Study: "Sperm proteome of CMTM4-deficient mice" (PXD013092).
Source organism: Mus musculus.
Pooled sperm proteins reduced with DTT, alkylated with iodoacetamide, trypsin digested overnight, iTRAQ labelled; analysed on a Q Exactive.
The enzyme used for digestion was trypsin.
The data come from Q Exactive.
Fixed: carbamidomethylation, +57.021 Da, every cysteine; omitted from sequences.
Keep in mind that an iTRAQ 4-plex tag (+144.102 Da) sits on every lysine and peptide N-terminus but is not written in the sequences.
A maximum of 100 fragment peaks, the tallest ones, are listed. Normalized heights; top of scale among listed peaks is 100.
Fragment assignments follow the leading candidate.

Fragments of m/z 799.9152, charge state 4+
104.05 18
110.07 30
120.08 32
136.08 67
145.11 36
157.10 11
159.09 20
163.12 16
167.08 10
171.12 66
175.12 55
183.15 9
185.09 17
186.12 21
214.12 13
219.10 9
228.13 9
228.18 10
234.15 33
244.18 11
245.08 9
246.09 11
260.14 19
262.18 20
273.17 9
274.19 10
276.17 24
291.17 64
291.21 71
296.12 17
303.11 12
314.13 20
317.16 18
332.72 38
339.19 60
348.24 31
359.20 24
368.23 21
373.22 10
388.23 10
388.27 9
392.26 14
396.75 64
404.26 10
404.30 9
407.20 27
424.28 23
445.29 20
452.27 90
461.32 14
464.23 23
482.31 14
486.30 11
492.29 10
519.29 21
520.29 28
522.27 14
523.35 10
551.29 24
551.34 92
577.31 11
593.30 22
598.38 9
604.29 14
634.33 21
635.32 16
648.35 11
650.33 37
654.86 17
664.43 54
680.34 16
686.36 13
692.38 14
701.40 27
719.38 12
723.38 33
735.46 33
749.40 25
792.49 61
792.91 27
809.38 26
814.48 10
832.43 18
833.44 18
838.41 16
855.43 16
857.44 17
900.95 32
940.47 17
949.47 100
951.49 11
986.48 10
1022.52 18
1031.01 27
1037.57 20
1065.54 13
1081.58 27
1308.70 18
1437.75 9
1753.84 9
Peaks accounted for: {"175.12": "y1 +R", "274.19": "y2 +V", "388.23": "y3 +N", "551.29": "y4 +Y", "680.34": "y5 +E", "809.38": "y6 +E", "1081.58": "y7 +K", "1308.70": "y9 +NI", "654.86": "y9++", "1437.75": "y10 +E", "719.38": "y10++", "792.91": "y11++ +F", "857.44": "y12++ +E", "900.95": "y13++ +S", "949.47": "y14++ +P", "1031.01": "y15++ +Y", "339.19": "b2 +GH", "452.27": "b3 +I", "551.34": "b4 +V", "276.17": "b4++", "664.43": "b5 +L", "332.72": "b5++", "735.46": "b6 +A", "368.23": "b6++", "792.49": "b7 +G", "396.75": "b7++", "1037.57": "b9 +MN", "519.29": "b9++", "940.47": "y14-H2O++", "424.28": "a3", "523.35": "a4", "157.10": "int(PS-CO)", "167.08": "int(PS-H2O)", "185.09": "int(PS)", "186.12": "int(NV-CO)", "214.12": "int(NV)", "228.13": "int(NI)", "246.09": "int(MN)", "296.12": "int(PSE-H2O)", "303.11": "int(GMN)", "314.13": "int(PSE)", "104.05": "imm(M)", "110.07": "imm(H)", "120.08": "imm(F)", "136.08": "imm(Y)", "145.11": "whole tag"}
Candidate: GHIVLAGMNVYPSEFENIKEEYNVR [99%]
Elemental formula: C138[13C]6H222N36[15N]2O42S
Error: +1.6 ppm
Bonds covered: 21 of 24
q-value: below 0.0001
Organism: Mus musculus
Neutral mass: 3195.632 Da
Stretches of unproven order: G1-H2, M8-N9, N17-I18